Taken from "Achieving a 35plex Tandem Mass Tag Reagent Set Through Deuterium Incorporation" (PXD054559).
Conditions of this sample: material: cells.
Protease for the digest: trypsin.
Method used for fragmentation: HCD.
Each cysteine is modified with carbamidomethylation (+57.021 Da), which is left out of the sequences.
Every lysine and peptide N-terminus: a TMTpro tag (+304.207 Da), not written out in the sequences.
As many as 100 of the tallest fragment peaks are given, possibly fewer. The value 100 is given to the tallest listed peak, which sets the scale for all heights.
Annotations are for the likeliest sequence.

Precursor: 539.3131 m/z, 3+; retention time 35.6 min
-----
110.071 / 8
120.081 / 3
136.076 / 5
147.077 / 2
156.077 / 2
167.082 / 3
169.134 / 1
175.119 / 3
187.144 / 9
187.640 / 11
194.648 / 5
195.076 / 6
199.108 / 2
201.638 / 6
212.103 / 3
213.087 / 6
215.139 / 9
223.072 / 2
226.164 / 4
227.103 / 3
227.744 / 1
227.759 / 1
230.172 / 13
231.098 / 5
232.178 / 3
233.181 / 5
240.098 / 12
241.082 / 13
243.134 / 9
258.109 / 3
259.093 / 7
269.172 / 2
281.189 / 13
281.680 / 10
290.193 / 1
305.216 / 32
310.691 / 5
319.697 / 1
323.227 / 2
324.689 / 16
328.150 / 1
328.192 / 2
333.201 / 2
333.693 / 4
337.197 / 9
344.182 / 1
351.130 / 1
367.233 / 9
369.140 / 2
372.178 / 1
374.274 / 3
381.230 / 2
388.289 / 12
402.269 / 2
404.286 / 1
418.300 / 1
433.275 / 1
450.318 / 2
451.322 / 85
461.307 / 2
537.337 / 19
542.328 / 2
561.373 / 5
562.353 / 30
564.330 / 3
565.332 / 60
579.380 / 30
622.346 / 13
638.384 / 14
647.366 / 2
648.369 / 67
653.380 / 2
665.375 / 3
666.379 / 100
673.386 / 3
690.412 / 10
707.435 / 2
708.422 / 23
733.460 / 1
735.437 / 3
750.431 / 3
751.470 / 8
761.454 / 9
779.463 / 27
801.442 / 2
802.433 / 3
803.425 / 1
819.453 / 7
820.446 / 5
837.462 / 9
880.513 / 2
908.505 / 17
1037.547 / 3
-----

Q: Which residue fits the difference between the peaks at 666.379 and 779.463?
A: gap=113.084; residue=leucine or isoleucine (L/I); residue mass=113.084

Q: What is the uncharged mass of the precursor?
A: Take the m/z, subtract 1.00728, multiply what remains by 3, and you get 1614.917 Da.

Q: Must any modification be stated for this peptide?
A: No, none to report.

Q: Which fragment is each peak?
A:
m/z 136.076: immonium Y
m/z 187.144: int(TL-CO)
m/z 215.139: int(TL)
m/z 226.164: y1^2+
m/z 231.098: int(EE-CO)
m/z 240.098: int(EQ-H2O)
m/z 241.082: int(EE-H2O)
m/z 243.134: int(LE)
m/z 258.109: int(EQ)
m/z 259.093: int(EE)
m/z 281.680: y2-NH3^2+
m/z 290.193: y2^2+
m/z 305.216: cleaved tag
m/z 344.182: int(TLE)
m/z 372.178: int(LEE)
m/z 374.274: a1
m/z 402.269: b1
m/z 451.322: y1
m/z 537.337: a2
m/z 561.373: y2-H2O
m/z 562.353: y2-NH3
m/z 565.332: b2
m/z 579.380: y2
m/z 638.384: a3
m/z 648.369: b3-H2O
m/z 666.379: b3
m/z 690.412: y3-H2O
m/z 708.422: y3
m/z 751.470: a4
m/z 761.454: b4-H2O
m/z 779.463: b4
m/z 819.453: y4-H2O
m/z 820.446: y4-NH3
m/z 837.462: y4
m/z 880.513: a5
m/z 908.505: b5
m/z 1037.547: b6

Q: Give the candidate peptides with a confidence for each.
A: PYTLEEQK (prob. 0.99)

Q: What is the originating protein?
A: Sodium/potassium-transporting ATPase subunit beta-3 (ATP1B3, P54709), residues 116 to 123.